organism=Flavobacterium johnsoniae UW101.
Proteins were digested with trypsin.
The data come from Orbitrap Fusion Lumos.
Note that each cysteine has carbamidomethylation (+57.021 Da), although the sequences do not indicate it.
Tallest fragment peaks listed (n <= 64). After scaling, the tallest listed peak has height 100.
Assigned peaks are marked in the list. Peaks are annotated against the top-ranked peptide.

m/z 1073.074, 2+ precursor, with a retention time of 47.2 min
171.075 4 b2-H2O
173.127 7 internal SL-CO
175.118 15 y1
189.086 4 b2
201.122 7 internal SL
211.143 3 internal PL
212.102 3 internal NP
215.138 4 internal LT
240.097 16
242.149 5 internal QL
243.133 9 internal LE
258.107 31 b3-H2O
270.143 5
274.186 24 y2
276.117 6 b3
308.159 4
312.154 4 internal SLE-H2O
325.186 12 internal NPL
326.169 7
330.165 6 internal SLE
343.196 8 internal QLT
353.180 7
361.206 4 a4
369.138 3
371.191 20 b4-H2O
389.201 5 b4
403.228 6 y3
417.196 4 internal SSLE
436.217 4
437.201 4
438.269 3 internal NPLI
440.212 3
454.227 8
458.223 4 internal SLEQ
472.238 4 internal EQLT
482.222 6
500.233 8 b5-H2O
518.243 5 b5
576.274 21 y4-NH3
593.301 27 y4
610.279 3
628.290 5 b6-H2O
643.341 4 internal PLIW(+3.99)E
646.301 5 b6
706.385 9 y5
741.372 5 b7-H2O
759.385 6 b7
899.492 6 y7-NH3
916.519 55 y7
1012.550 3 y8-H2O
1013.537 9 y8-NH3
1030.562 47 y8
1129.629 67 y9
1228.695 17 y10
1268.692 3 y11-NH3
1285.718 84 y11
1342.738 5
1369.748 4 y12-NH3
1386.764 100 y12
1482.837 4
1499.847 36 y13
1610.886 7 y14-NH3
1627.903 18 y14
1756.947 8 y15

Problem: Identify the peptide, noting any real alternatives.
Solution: TSSLEQLTGVVNPLIW(+3.99)EVR, strong, 90%

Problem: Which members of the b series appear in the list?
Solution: b2, b3, b4, b5, b6 and b7.

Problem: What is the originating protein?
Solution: RagB/SusD domain protein (Fjoh_4815, A5FAF6), residues 462 to 480.

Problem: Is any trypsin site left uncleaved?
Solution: Zero missed sites.